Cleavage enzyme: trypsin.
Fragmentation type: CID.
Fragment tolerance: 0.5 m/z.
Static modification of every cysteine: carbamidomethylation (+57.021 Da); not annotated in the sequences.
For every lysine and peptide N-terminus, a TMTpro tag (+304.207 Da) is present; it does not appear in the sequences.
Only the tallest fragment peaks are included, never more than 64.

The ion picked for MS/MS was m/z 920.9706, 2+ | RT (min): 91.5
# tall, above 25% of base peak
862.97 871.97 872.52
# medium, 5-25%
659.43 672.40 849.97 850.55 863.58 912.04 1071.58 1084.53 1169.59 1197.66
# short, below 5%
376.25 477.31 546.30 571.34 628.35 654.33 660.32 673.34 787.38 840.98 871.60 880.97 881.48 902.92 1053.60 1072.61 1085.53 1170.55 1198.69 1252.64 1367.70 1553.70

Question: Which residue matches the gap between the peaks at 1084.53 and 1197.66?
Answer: Peak-to-peak difference 113.13; matches leucine or isoleucine (L/I), residue mass 113.08.

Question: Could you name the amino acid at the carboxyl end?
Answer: R, that is, arginine.

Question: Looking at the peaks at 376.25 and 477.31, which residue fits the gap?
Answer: Measured gap 101.06 versus residue mass 101.05: a match to threonine (T).

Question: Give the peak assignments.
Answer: 571.34 = y5 | 672.40 = y6 | 1084.53 = y10 | 1197.66 = y11 | 376.25 = b1 | 477.31 = b2 | 1169.59 = b8 | 654.33 = y6-18 | 546.30 = b3-98 | 659.43 = b4-98 | 1071.58 = b8-98 | 1252.64 = b9-18 | 871.97 = prec-98^2 | 912.04 = prec-18^2 | 660.32 = b4-98 iso1 | 673.34 = y6 iso1 | 1072.61 = b8-98 iso1 | 1085.53 = y10 iso1 | 1170.55 = b8 iso1 | 1198.69 = y11 iso1

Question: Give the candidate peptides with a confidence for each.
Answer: ATS[Phospho]LPSLDTPGELR (prob. 0.95)

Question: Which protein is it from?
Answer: Docking protein 3 (DOK3, Q7L591), residues 328 to 341.

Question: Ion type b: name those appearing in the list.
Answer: b1, b2 and b8.

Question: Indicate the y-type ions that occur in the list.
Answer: y5, y6, y10 and y11.

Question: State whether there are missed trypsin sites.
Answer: No, none.